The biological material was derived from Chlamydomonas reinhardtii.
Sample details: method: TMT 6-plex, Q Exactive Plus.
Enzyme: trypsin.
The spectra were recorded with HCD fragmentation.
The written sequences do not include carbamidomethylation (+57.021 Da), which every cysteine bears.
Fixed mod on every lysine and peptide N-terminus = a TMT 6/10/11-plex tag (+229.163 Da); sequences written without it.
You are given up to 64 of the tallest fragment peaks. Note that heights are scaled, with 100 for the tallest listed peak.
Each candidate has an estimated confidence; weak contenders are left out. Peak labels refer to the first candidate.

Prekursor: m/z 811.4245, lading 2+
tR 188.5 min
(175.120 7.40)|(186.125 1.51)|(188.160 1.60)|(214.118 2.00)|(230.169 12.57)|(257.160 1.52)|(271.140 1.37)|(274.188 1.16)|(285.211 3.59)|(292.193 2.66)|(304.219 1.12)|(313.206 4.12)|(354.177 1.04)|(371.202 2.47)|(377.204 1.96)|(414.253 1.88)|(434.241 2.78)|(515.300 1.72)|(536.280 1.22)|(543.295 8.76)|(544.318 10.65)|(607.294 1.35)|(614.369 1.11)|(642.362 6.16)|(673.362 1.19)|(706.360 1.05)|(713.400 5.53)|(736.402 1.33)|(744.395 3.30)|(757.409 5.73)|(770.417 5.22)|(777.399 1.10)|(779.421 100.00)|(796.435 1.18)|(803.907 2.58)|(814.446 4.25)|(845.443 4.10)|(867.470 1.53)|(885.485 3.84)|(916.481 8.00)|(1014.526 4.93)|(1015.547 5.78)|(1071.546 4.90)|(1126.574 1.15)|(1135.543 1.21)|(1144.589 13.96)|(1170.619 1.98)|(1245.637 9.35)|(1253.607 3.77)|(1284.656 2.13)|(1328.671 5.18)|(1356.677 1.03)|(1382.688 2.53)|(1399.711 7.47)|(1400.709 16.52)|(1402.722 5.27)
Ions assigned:
175.12: y1+
274.19: y2+
544.32: y5+
673.36: y6+
744.40: y7+
845.44: y8+
916.48: y9+
1015.55: y10+
1144.59: y11+
1245.64: y12+
377.20: b1+
607.29: b3+
706.36: b4+
777.40: b5+
1135.54: b9+
257.16: y2-NH3+
371.20: y3-NH3+
1126.57: y11-H2O+
414.25: b2-CH4SO+
543.30: b3-CH4SO+
642.36: b4-CH4SO+
713.40: b5-CH4SO+
814.45: b6-CH4SO+
885.49: b7-CH4SO+
1014.53: b8-CH4SO+
1071.55: b9-CH4SO+
1170.62: b10-CH4SO+
1284.66: b11-CH4SO+
779.42: precursor-CH4SO++
271.14: GVN internal
230.17: cleaved tag
ID: M[Oxidation]TEVATAEGVNVR (very high, 99%)
Calculated monoisotopic mass: 1620.8344 Da | Mass error: +0.0 ppm | Intensity explained: 74% | Cleavages seen: 11 of 12 | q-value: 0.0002 | Protein: Adenosine kinase (CHLRE_03g204601v5, A0A2K3DZ72) | Species: Chlamydomonas reinhardtii | Stretches of unproven order: V10-N11